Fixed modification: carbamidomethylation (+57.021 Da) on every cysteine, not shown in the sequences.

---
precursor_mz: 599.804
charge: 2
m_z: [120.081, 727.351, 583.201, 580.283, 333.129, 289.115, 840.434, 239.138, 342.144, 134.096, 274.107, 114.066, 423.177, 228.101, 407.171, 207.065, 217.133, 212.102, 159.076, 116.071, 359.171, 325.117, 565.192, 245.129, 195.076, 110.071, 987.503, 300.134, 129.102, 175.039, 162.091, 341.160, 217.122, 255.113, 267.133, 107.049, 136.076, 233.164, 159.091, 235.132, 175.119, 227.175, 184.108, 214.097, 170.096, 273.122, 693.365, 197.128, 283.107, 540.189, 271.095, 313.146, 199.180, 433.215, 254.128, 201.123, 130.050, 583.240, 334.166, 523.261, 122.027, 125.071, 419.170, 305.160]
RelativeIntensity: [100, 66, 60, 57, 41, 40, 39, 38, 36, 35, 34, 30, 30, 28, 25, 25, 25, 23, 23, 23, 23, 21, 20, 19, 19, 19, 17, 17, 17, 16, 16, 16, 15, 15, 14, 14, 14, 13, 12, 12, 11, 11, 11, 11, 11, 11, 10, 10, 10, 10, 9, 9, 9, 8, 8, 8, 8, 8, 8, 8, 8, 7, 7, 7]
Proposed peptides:
  NPFLFGSNRF (0.99)
Modified residues: none
Matched intensity: 32%
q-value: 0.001
Measured neutral mass: 1197.593 Da
Explained peaks:
imm F: 120.081
a2: 184.108
b2-NH3: 195.076
b2: 212.102
y2-NH3: 305.160
b3-H2O: 341.160
b3-NH3: 342.144
b3: 359.171
y4: 523.261
y5: 580.283
y6: 727.351
y7: 840.434
y8: 987.503

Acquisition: Enzyme: trypsin.